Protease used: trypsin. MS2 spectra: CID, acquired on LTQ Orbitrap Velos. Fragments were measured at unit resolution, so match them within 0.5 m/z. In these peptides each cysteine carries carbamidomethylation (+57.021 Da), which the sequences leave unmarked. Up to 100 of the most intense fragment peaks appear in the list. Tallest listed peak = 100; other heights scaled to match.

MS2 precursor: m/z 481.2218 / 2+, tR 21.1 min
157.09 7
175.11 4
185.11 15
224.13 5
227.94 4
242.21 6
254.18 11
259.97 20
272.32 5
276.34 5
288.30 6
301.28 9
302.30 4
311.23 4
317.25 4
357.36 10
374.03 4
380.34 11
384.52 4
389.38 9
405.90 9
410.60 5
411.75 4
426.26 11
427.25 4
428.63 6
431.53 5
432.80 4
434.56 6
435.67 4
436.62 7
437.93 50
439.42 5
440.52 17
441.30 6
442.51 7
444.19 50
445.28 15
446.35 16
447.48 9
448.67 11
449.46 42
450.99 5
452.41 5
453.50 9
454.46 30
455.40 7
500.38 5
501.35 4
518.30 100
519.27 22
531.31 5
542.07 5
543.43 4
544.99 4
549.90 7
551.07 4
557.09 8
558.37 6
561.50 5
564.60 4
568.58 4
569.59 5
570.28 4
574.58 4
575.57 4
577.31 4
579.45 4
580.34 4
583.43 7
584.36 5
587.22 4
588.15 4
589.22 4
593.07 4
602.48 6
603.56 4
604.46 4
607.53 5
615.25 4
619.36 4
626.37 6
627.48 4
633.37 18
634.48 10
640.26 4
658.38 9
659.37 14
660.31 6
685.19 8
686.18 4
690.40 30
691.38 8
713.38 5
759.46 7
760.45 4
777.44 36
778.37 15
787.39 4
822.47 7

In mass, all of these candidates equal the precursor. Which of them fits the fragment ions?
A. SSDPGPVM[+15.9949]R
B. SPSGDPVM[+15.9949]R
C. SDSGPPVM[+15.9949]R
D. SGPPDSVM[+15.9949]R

Final answer: B, SPSGDPVM[+15.9949]R.

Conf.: 99%
Assigned peaks: y(1) 175.11, y(4) 518.30, y(4)++ 259.97, y(5) 633.37, y(6) 690.40, y(7) 777.44, y(7)++ 389.38, y(8)++ 437.93, b(2) 185.11, b(5) 444.19, b(7) 640.26, b(8) 787.39, y(7)-H2O++ 380.34, b(3)-H2O 254.18, b(4)-H2O 311.23, b(5)-H2O 426.26, b(5)-H2O M+1 427.25, b(5) M+1 445.28, y(4) M+1 519.27, y(5) M+1 634.48, y(6) M+1 691.38, y(7) M+1 778.37